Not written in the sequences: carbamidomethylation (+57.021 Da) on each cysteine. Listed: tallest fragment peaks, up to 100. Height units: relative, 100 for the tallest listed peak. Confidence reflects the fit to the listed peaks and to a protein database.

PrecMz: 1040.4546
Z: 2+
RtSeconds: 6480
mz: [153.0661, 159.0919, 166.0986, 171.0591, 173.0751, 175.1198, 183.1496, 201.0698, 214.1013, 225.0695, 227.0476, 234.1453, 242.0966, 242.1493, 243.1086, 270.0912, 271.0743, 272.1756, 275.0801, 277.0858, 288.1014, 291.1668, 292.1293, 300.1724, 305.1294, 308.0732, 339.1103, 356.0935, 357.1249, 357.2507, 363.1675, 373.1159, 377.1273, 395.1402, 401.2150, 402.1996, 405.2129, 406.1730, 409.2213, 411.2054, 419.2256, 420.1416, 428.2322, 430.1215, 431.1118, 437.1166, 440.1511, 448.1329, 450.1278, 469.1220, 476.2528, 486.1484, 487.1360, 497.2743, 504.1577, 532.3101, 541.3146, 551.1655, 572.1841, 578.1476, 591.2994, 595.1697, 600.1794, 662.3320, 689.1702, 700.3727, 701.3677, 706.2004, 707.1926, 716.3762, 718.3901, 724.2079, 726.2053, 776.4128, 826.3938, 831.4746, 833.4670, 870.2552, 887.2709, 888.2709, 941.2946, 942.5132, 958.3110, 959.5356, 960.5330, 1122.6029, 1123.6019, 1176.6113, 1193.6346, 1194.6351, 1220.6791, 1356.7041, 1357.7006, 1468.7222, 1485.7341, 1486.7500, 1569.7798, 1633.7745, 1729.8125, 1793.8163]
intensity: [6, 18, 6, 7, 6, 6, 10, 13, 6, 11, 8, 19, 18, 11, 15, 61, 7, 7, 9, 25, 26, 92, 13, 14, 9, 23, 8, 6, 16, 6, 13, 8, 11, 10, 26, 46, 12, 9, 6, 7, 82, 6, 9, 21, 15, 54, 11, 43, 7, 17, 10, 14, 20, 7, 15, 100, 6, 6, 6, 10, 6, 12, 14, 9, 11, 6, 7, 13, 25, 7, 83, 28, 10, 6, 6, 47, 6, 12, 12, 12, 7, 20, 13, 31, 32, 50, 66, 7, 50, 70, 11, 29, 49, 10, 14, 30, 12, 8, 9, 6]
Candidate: unidentified
Neutral mass: 2078.895 Da

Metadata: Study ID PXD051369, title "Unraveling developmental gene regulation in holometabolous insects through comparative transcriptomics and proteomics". The sample was obtained from Bombyx mori. Experimental condition: material: whole animal; time: egg, freshly laid (white); stage: egg. For digestion, trypsin was used. Spectra were recorded on Orbitrap Exploris 480 using HCD fragmentation.